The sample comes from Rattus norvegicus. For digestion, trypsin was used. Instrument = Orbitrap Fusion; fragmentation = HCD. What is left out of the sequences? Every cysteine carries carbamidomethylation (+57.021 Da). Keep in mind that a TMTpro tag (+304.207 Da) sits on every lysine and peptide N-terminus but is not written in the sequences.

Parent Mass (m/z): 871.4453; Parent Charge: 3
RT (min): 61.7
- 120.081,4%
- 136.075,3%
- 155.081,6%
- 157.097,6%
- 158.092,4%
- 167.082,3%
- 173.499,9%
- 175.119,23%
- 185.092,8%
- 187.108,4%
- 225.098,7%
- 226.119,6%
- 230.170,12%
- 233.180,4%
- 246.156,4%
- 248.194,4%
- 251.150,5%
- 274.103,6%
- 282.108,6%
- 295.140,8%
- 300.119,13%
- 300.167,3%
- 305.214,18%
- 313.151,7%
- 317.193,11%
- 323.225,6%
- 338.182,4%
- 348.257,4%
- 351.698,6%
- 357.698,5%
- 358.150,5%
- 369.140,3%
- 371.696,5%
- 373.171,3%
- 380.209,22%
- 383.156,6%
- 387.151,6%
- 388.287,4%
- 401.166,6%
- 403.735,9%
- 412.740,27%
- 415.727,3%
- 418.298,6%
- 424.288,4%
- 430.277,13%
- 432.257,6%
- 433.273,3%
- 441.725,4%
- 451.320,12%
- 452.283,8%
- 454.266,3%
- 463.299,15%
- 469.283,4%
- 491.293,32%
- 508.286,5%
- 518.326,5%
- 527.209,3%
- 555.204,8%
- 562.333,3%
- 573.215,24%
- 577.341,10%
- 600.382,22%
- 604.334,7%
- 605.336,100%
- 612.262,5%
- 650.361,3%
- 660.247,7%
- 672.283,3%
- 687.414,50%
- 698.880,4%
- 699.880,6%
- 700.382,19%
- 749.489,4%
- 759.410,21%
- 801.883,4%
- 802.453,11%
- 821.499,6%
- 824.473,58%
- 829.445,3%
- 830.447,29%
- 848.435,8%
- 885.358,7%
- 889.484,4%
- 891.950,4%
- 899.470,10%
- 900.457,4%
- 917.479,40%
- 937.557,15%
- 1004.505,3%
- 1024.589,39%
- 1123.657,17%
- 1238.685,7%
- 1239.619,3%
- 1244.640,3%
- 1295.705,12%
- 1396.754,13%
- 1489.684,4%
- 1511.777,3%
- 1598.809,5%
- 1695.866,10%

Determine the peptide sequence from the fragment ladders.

The 3+ precursor at m/z 871.4453 corresponds to a neutral mass of 2611.314 Da.

The y series goes from the C-terminus, and its starting value is water plus a proton (19.018):
y1 175.119: +156.101 = R
y2 246.156: +71.037 = A
y3 317.193: +71.037 = A
y4 430.277: +113.084 = L/I
y6 600.382: +170.105 = a gap consistent with A + V, or G + L/I
y7 687.414: +87.032 = S
y8 824.473: +137.059 = H
y9 937.557: +113.084 = L/I
y10 1024.589: +87.032 = S
y11 1123.657: +99.068 = V
y12 1238.685: +115.028 = D
y13 1295.705: +57.020 = G
y14 1396.754: +101.049 = T
y15 1511.777: +115.023 = D
y16 1598.809: +87.032 = S
y17 1695.866: +97.057 = P
Last y -> MH+ (whole peptide): 916.46 = a gap (residues unknown)

We read the b series from the N-terminus, starting from a proton (1.007):
b1 491.293: +490.286 = W with the terminal +304.21
b2 605.336: +114.043 = N
b4 759.410: +154.074 = a gap consistent with G + P
b5 830.447: +71.037 = A
b6 917.479: +87.032 = S
b? 1489.684: +572.205 = a gap (residues unknown)

These singly charged ions give only part of the sequence: WN<gap 154.074>ASPSDTGDVSLHS<gap 170.105>LAAR. Each L may be isoleucine.

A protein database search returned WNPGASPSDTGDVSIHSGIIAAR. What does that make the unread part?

154.074: PG, 154.074 by calculation
170.105: GI, 170.106 by calculation
Whole peptide: calculated 2611.332 Da, measured 2611.314.

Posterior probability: 0.90
Fragment ions:
175.119: y(1)
246.156: y(2)
317.193: y(3)
430.277: y(4)
600.382: y(6)
687.414: y(7)
824.473: y(8)
412.740: y(8) 2+
937.557: y(9)
469.283: y(9) 2+
1024.589: y(10)
1123.657: y(11)
562.333: y(11) 2+
1238.685: y(12)
1295.705: y(13)
1396.754: y(14)
698.880: y(14) 2+
1511.777: y(15)
1598.809: y(16)
1695.866: y(17)
848.435: y(17) 2+
891.950: y(18) 2+
1004.505: y(21) 2+
491.293: b(1)
605.336: b(2)
759.410: b(4)
830.447: b(5)
917.479: b(6)
1489.684: b(12)
158.092: y(1)-NH3
300.167: y(3)-NH3
403.735: y(8)-H2O 2+
899.470: b(6)-H2O
900.457: b(6)-NH3
463.299: a(1)
577.341: a(2)
802.453: a(5)
889.484: a(6)
155.081: internal PG
157.097: internal SP-CO
167.082: internal SP-H2O
185.092: internal SP
187.108: internal VS
225.098: internal HS
226.119: internal PGA
251.150: internal IH
274.103: internal DTG
282.108: internal PSD-H2O
300.119: internal PSD
313.151: internal PGAS
338.182: internal SIH
373.171: internal TGDV
387.151: internal SPSD
401.166: internal PSDT
573.215: internal PSDTGD
305.214: intact tag